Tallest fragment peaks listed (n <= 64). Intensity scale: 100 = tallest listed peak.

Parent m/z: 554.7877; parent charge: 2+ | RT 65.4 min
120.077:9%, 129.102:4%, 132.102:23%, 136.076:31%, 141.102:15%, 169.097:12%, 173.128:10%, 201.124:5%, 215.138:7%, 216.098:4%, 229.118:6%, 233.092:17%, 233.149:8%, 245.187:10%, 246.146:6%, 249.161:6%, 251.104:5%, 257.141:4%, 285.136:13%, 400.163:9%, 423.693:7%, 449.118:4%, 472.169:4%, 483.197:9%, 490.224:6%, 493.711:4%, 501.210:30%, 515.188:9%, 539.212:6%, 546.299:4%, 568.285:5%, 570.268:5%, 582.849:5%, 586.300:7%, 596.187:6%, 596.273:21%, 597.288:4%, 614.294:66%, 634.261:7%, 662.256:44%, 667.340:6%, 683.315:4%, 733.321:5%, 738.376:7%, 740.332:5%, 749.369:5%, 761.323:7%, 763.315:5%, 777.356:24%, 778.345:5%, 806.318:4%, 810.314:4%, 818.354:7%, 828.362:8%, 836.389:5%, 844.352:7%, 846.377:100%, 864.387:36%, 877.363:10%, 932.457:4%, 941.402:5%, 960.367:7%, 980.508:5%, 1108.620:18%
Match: HFDTIYSIL
Probability correct: 99%
Mass error: +0.7 ppm; Share of listed intensity explained: 56%; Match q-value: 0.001; Source protein: Condensin complex subunit 1 (NCAPD2, Q15021); Position in protein: 59-67; Taxon: Homo sapiens; Measured neutral mass: 1107.561 Da
Assignments:
132.102 → y1
136.076 → Y immonium
173.128 → internal-SI-CO
201.124 → internal-SI
215.138 → internal-TI
245.187 → y2
251.104 → b4 2+
257.141 → a2
285.136 → b2
400.163 → b3
423.693 → b7-H2O 2+
483.197 → b4-H2O
501.210 → b4
586.300 → a5
596.273 → b5-H2O
614.294 → b5
777.356 → b6
836.389 → a7
846.377 → b7-H2O
864.387 → b7

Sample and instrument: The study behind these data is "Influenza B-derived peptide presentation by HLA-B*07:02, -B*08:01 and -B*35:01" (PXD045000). The sample was obtained from Homo sapiens. Recorded for this sample: strain: C1R.B*07:02; material: B-lymphoblastoid cells; genotype: transfected with HLA-B*07:02; treatment: uninfected; extract: HLA class I peptides immunopurified with W6/32 antibody; fraction: pool 5. Digestion: none; peptides measured without protease treatment. Data acquired on Q Exactive.